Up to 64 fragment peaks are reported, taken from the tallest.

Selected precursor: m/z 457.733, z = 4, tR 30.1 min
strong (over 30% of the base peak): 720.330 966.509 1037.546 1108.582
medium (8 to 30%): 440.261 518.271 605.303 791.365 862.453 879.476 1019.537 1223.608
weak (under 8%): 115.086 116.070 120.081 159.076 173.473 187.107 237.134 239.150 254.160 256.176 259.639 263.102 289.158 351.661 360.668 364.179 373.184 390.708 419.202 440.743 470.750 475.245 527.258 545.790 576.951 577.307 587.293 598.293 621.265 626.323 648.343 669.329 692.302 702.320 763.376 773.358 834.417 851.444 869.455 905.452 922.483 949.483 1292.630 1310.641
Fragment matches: 116.07: y1; 187.11: y2; 440.26: y4; 626.32: y6; 879.48: y8; 966.51: y9; 1037.55: y10; 1108.58: y11; 1223.61: y12; 1310.64: y13; 576.95: y16(3+); 256.18: b2; 518.27: b4; 259.64: b4(2+); 605.30: b5; 720.33: b6; 360.67: b6(2+); 791.37: b7; 862.45: y8-NH3; 949.48: y9-NH3; 475.25: y9-NH3(2+); 1019.54: y10-H2O; 545.79: y11-H2O(2+); 1292.63: y13-H2O; 239.15: b2-NH3; 120.08: b2-NH3(2+); 587.29: b5-H2O; 702.32: b6-H2O; 351.66: b6-H2O(2+); 773.36: b7-H2O; 577.31: a5; 763.38: a7; 159.08: AS internal; 254.16: PR internal; 263.10: FD internal; 419.20: RFD internal
Match: VRFDSDAASPRGEPRAP, 99%
PTMs: none | Molecular formula: C77H122N26O26 | Calculated monoisotopic mass: 1826.9024 Da | Share of listed intensity explained: 88% | Bonds covered: 12 of 16 | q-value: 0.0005 | From protein: HLA class I histocompatibility antigen, C alpha chain (HLA-C, P10321) | Order not shown by the fragments: F3-D4, P10-R11, G12-E13, P14-R15

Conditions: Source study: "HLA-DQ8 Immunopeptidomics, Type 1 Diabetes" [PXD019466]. Sample: Homo sapiens. Digestion protocol: none (no protease). Acquisition instrument: Orbitrap Fusion.